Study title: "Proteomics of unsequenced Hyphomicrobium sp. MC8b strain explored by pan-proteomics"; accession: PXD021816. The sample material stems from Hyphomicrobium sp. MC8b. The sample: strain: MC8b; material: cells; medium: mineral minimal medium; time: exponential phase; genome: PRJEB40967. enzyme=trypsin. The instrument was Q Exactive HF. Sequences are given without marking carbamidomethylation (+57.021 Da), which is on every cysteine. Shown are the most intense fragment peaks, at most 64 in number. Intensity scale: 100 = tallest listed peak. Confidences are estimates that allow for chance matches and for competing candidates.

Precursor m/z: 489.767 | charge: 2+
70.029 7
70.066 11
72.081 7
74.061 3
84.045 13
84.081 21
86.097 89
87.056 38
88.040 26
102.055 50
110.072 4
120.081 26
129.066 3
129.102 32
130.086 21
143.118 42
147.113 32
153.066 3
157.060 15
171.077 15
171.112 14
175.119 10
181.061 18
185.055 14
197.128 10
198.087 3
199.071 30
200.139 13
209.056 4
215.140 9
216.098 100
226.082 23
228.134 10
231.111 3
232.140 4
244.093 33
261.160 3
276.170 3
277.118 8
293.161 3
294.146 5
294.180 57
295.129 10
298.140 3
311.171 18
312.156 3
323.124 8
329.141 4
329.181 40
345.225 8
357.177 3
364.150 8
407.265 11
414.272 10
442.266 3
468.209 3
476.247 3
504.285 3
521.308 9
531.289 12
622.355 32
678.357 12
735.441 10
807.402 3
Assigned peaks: 216.10 a2, 86.10 imm L/I, 294.18 y2, 102.06 imm E, 329.18 a3, 87.06 a1, 244.09 b2, 147.11 y1, 129.10 y1-H2O, 622.36 y5, 120.08 imm F, 226.08 b2-H2O, 84.08 imm K-NH3, 130.09 y1-NH3, 200.14 internal-NI-CO, 84.05 imm E-H2O, 407.27 y3, 735.44 y6, 197.13 internal-IT-H2O, 228.13 internal-NI, 215.14 internal-IT, 521.31 y4, 357.18 b3, 276.17 y2-H2O, 74.06 imm T, 504.29 y4-NH3, 261.16 y4++, 442.27 internal-ITNI
Proposed sequence: NEITNIFK 0.99
PTMs: none; Molecular formula: C44H71N11O14; Calculated monoisotopic mass: 977.5182 Da; Bonds covered: 6 of 7; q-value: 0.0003; Observed mass: 977.519 Da